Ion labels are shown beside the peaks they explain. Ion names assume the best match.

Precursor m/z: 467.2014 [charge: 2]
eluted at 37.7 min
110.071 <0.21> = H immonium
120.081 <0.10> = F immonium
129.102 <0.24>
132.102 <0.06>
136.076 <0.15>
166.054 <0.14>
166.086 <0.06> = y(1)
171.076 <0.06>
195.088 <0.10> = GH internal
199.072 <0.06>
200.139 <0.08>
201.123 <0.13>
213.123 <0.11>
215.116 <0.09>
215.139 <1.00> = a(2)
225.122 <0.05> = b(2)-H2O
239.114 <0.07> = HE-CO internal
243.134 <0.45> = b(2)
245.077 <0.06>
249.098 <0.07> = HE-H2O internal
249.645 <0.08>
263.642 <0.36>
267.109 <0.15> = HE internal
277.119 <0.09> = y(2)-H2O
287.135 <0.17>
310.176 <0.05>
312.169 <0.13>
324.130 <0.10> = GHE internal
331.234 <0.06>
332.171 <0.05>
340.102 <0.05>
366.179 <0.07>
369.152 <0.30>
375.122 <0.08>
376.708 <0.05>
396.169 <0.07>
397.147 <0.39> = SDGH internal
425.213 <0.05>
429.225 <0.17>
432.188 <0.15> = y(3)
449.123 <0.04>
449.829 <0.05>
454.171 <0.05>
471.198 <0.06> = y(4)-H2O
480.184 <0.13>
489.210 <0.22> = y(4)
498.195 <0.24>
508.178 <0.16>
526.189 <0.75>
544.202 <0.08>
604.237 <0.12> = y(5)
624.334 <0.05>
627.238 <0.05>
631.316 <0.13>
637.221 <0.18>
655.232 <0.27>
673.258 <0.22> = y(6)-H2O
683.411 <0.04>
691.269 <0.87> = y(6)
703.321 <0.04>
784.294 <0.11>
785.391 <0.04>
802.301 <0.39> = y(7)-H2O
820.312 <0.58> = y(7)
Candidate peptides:
1. IESDGHEF (99%)
Modifications: none; Elemental formula: C40H56N10O16; Calculated mass: 932.3876 Da; Matched intensity: 50%; Cleavages seen: 6 of 7; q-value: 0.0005; Protein: Rho guanine nucleotide exchange factor 18 (ARHGEF18, Q6ZSZ5); Protein positions: 417-424; Species: Homo sapiens; Neutral mass: 932.388 Da; Order not shown by the fragments: H6-E7

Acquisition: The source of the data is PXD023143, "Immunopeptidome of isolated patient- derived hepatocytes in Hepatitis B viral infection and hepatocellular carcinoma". Material from Homo sapiens was analysed. The peptides were measured without protease digestion. Tandem mass spectra were obtained on Orbitrap Fusion Lumos by means of HCD fragmentation.